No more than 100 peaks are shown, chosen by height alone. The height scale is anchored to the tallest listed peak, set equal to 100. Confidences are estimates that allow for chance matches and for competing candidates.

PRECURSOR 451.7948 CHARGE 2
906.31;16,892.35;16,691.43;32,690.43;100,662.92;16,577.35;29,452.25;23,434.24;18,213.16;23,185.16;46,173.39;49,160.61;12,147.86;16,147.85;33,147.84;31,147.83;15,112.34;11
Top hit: LVLALFAR [0.90]
Modifications: none | Elemental formula: C44H75N11O9 | Matched intensity: 48% | Backbone bonds with an ion: 2 of 7 | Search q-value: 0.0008 | Residues whose order the peaks leave open: L1-V2, A4-R8
Assigned peaks: a2 (185.16), b2 (213.16), y5 (577.35), y6 (690.43), y6 13C (691.43)

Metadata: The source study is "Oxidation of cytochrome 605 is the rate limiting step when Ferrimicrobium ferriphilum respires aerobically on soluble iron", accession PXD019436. Sample from Ferrimicrobium acidiphilum DSM 19497. The protease used was trypsin. MS2 spectra: HCD, acquired on Orbitrap Fusion.